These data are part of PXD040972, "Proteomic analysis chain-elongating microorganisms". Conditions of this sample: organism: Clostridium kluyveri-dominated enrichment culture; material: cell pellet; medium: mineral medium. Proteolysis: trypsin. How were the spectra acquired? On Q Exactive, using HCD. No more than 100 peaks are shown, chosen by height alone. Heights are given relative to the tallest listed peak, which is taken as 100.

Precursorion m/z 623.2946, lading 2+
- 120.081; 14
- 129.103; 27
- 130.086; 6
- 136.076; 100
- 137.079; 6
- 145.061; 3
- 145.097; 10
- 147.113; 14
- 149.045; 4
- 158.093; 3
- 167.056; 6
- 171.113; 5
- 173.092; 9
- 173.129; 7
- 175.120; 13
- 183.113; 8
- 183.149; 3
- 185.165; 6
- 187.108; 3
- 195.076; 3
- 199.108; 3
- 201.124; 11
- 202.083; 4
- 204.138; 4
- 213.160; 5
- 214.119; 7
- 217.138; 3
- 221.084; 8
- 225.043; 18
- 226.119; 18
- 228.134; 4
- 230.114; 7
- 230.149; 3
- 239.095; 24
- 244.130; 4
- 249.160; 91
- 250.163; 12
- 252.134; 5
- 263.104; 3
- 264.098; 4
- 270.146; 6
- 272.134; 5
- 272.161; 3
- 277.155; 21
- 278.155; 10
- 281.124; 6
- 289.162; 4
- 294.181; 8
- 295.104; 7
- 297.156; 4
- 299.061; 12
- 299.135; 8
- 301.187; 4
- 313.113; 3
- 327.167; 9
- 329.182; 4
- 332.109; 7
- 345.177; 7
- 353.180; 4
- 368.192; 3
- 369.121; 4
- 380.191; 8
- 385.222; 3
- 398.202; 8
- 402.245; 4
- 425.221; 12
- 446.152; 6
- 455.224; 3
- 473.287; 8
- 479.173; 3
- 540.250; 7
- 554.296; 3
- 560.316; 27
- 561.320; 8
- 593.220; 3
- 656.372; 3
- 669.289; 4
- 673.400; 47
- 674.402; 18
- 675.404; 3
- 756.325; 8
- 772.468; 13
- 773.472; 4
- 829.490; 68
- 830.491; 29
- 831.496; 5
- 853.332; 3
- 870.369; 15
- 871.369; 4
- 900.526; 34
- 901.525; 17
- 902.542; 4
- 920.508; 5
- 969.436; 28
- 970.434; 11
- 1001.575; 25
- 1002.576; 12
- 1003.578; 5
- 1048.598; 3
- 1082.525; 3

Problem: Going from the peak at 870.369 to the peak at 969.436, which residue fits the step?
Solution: The gap equals 99.067 and corresponds to valine (V), which has a residue mass of 99.068.

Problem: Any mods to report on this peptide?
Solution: No, none.

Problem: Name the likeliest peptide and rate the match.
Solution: YIVNSEDFMK (very high, 98%)

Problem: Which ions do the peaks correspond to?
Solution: [(120.081, "imm. F"), (129.103, "y1-H2O"), (130.086, "y1-NH3"), (136.076, "imm. Y"), (137.079, "imm. Y 13C"), (147.113, "y1"), (249.160, "a2"), (250.163, "a2 13C"), (277.155, "b2"), (332.109, "int. SED"), (425.221, "y3"), (446.152, "int. NSED"), (540.250, "y4"), (669.289, "y5"), (756.325, "y6"), (870.369, "y7"), (871.369, "y7 13C"), (969.436, "y8"), (970.434, "y8 13C"), (1082.525, "y9")]

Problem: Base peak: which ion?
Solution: The signal at m/z 136.076 is annotated imm. Y: the immonium ion of tyrosine.